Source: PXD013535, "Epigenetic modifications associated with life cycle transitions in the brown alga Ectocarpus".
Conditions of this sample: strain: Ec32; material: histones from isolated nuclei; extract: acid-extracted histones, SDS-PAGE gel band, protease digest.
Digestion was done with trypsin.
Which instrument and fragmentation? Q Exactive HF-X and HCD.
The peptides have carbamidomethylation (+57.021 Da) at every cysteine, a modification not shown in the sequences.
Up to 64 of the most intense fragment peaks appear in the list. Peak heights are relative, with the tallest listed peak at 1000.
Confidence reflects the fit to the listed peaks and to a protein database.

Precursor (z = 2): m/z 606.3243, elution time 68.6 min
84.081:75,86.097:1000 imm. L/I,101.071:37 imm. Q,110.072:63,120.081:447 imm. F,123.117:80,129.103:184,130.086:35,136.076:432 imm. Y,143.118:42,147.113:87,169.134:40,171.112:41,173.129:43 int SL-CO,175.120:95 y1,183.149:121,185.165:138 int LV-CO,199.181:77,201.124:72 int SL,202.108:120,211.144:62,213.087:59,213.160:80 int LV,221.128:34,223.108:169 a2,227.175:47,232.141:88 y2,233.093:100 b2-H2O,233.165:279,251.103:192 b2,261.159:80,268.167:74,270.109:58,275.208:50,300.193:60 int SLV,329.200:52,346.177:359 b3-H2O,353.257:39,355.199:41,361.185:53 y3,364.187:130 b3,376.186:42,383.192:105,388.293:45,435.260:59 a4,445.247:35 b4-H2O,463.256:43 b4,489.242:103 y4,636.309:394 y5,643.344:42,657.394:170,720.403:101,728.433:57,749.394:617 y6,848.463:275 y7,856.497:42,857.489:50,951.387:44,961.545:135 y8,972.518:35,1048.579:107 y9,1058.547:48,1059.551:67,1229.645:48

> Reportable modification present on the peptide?
No, nothing to report.

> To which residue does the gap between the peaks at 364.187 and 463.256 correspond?
The separation is 99.069, consistent with valine (V) at residue mass 99.068.

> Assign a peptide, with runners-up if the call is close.
YSLVLFQEGR [0.99]
Likely co-fragmented peptide: IFDPLGLSDGAAPGDIKK (3+, m/z 605.33): y1 147.113, b2 261.159, y2 275.208, b3 376.186, y3 388.293, b6 643.344, y6 657.394, y7 728.433, y11 1058.547